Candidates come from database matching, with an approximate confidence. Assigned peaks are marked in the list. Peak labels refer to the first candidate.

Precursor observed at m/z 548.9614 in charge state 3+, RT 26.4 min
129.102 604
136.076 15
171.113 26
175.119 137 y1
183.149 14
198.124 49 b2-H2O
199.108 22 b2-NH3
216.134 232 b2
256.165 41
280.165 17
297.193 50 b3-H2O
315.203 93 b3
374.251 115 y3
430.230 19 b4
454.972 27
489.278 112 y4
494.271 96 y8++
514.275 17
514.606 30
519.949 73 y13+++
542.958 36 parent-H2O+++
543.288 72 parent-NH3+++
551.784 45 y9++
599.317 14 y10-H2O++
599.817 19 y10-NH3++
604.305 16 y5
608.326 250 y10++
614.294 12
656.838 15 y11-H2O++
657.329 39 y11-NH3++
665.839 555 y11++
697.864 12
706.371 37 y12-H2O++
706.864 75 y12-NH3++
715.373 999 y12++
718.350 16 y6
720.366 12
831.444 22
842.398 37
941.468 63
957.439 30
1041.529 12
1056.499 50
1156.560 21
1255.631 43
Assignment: SKVDLDRLNDDAKR [confident, 99%]
Modified residues: none; Elemental formula: C67H117N23O25; Calculated mass: 1643.8591 Da; Error: +2.0 ppm; Explained intensity: 74%; Bond coverage: 11 of 13; From protein: Platelet-derived growth factor D (PDGFD, Q9GZP0); Protein positions: 256-269; Neutral mass: 1643.862 Da; Order not fixed by the main ion series: R7-L8, A12-K13

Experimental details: organism=Homo sapiens. Peptides were generated by digestion with trypsin. Note that fragmentation was by HCD.